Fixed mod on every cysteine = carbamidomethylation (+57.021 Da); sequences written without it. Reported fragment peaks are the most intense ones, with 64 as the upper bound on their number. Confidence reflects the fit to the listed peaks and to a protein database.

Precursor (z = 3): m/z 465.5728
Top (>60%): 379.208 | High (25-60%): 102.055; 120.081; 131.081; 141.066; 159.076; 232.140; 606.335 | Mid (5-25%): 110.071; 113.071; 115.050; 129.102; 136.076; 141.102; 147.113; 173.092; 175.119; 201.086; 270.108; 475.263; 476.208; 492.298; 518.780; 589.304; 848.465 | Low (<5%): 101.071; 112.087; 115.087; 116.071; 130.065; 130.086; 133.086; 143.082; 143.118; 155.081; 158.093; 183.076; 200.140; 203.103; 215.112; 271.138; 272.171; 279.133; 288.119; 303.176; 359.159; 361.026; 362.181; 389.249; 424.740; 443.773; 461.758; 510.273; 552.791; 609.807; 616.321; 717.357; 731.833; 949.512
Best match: GTEASTK[+114.0429]NIFGR, 0.99
Precursor error: +1.1 ppm | Backbone bonds with an ion: 10 of 11 | Protein: CDK5 regulatory subunit-associated protein 3 (Cdk5rap3, Q99LM2) | Position in protein: 77-88 | Neutral mass: 1393.697 Da | Order not shown by the fragments: G1-T2
Assigned peaks:
102.055 imm(E)
112.087 imm(R-NH3)
120.081 imm(F)
131.081 a2
141.066 b2-H2O
158.093 y1-NH3
159.076 b2
173.092 internal-EA-CO
175.119 y1
183.076 internal-EA-H2O
201.086 internal-EA
215.112 y2-NH3
232.140 y2
270.108 b3-H2O
288.119 b3
359.159 b4
362.181 y3-NH3
379.208 y3
424.740 y6^2
475.263 y7^2
492.298 y4
510.273 y8-NH3^2
518.780 y8^2
589.304 y5-NH3
606.335 y5
609.807 y10-H2O^2
848.465 y6
949.512 y7

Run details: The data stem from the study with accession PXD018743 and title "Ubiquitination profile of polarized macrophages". Taxon: Mus musculus. Sample conditions: material: macrophages; treatment: vehicle (PBS); extract: K-ε-GG ubiquitin remnant peptide enrichment. Enzymatic digestion was performed using trypsin. Run on Q Exactive, fragmented with HCD.